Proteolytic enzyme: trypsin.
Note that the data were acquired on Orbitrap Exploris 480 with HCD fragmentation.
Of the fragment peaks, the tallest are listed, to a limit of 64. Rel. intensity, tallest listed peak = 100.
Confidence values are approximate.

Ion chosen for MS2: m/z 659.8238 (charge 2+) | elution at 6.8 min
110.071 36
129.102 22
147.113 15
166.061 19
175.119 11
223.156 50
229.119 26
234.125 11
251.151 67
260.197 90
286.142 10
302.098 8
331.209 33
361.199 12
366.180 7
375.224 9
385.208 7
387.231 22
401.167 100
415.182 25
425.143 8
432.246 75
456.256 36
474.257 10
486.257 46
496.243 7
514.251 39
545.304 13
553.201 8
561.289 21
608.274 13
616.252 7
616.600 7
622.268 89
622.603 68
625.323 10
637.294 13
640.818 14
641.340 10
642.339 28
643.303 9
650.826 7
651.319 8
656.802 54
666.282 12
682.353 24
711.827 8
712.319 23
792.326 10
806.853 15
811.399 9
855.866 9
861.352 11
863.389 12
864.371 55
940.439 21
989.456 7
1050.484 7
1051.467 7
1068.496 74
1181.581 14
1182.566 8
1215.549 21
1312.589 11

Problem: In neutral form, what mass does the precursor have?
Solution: Evaluating 2 × (m/z − 1.00728) gives 1317.633 Da.

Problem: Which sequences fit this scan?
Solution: HIQEEPEPPSR
Confidence in the match: secure, 99%

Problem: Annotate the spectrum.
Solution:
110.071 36 H immonium
129.102 22 unassigned
147.113 15 unassigned
166.061 19 unassigned
175.119 11 y1
223.156 50 a2
229.119 26 unassigned
234.125 11 unassigned
251.151 67 b2
260.197 90 unassigned
286.142 10 unassigned
302.098 8 unassigned
331.209 33 unassigned
361.199 12 b3-H2O
366.180 7 unassigned
375.224 9 unassigned
385.208 7 unassigned
387.231 22 unassigned
401.167 100 unassigned
415.182 25 unassigned
425.143 8 unassigned
432.246 75 unassigned
456.256 36 y4
474.257 10 unassigned
486.257 46 unassigned
496.243 7 unassigned
514.251 39 unassigned
545.304 13 unassigned
553.201 8 unassigned
561.289 21 unassigned
608.274 13 unassigned
616.252 7 unassigned
616.600 7 unassigned
622.268 89 unassigned
622.603 68 unassigned
625.323 10 unassigned
637.294 13 b5
640.818 14 unassigned
641.340 10 unassigned
642.339 28 unassigned
643.303 9 unassigned
650.826 7 unassigned
651.319 8 unassigned
656.802 54 unassigned
666.282 12 unassigned
682.353 24 y6
711.827 8 unassigned
712.319 23 unassigned
792.326 10 unassigned
806.853 15 unassigned
811.399 9 y7
855.866 9 unassigned
861.352 11 unassigned
863.389 12 b7
864.371 55 unassigned
940.439 21 y8
989.456 7 unassigned
1050.484 7 y9-H2O
1051.467 7 y9-NH3
1068.496 74 y9
1181.581 14 y10
1182.566 8 unassigned
1215.549 21 unassigned
1312.589 11 unassigned

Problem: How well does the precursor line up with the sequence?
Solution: m/z calculated: 659.8229. Resulting error: +1.3 ppm.

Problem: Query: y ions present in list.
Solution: y1, y4, y6, y7, y8, y9 and y10.